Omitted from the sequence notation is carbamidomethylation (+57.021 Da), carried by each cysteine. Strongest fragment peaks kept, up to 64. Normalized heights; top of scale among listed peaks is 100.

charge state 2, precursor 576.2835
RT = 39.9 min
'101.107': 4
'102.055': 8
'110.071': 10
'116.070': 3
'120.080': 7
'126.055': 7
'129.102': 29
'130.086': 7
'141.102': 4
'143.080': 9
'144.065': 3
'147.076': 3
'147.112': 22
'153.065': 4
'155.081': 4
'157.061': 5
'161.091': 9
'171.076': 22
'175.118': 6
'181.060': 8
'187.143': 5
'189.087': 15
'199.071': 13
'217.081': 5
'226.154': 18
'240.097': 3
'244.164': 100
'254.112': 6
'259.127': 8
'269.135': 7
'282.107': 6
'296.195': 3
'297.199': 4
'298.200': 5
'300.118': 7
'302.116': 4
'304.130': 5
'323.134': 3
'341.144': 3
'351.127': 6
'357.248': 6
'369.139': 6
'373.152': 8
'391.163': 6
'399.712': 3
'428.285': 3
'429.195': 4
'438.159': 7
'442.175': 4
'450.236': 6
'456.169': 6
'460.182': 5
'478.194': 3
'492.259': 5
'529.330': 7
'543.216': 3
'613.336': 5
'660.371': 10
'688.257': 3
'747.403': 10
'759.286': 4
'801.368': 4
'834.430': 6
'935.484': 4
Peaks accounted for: 147.112 = y1 +K | 244.164 = y2 +P | 357.248 = y3 +I | 428.285 = y4 +A | 529.330 = y5 +T | 660.371 = y6 +M | 747.403 = y7 +S | 834.430 = y8 +S | 935.484 = y9 +T | 217.081 = b2 +ES | 129.102 = y1-18 | 130.086 = y1-17 | 226.154 = y2-18 | 199.071 = b2-18 | 300.118 = b3-18 | 102.055 = a1 | 189.087 = a2 | 304.130 = internal MTA | 391.163 = internal SMTA | 101.107 = immonium K
Putative IDs:
1. ESTSSMTAIPK (99%)
Modifications: none; Molecular formula: C47H82N12O19S; Intensity explained: 54%; Bond coverage: 9 of 10; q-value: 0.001

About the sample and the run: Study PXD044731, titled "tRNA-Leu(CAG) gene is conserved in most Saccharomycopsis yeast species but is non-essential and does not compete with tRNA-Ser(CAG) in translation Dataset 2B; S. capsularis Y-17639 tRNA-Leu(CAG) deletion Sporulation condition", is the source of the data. Sample species: Saccharomycopsis capsularis. Cells scraped from YM agar after 24 days; Preomics iST lysis, LysC/trypsin digestion, optional iST fractionation; C18 nanoLC (60 or 180 min gradient) on Q Exactive, data-dependent top-12 HCD. Sample details: strain: NRRL Y-17639; genotype: tRNA-Leu(CAG) deletion; material: cells; treatment: sporulation condition; medium: YM agar; time: 24 days at 25 °C. The peptides come from proteins digested with trypsin. Measured on Q Exactive (HCD).